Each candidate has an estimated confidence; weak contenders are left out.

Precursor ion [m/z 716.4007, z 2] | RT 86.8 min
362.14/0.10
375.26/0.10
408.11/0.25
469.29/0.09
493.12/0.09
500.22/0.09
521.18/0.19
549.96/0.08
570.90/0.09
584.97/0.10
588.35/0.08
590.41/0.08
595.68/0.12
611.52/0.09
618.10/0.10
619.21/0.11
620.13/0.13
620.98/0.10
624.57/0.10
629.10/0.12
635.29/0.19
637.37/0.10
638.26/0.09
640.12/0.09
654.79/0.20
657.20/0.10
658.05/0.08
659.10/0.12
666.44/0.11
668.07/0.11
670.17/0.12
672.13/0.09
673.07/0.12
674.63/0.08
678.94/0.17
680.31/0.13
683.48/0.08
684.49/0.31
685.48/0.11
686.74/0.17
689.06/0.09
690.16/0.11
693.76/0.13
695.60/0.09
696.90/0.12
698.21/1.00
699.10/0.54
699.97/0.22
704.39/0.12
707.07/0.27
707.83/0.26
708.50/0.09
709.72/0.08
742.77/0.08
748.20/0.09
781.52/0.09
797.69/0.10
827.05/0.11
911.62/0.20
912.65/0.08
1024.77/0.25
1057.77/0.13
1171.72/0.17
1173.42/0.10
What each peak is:
y3 +DIK: 375.26
y6 +PVL: 684.49
y7 +I: 797.69
y8 +N: 911.62
y9 +I: 1024.77
y10 +F: 1171.72
b3 +M[Oxidation]P[Oxidation]F: 408.11
b4 +I: 521.18
b5 +N: 635.29
b9: 1057.77
y6 isotope: 685.48
y8 isotope: 912.65
Candidate: M[Oxidation]P[Oxidation]FINIPVLDIK
Certainty: high, 90%
Modifications: oxidation on M1 and oxidation on P2
Elemental formula: C67H110N14O18S
Error: +1.8 ppm
Explained intensity: 22%
Measured neutral mass: 1430.787 Da
Residues whose order the peaks leave open: M1-P2, P7-L9, D10-K12

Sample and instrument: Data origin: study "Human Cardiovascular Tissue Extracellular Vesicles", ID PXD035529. The study characterises the proteome of tissue-entrapped extracellular vesicles from human cardiovascular tissues to understand their role in vascular and valvular calcification. Vesicles were isolated from carotid arteries (endarterectomy tissue) and aortic valves, both normal and diseased, by enzymatic digestion, serial ultracentrifugation and density-gradient separation. Sample conditions: organism: Homo sapiens; material: carotid artery tissue extracellular vesicles. Protein digestion was performed with trypsin. The measurements used Orbitrap Fusion Lumos as the mass spectrometer and CID for fragmentation. MS2 resolution: low (0.5 m/z tolerance).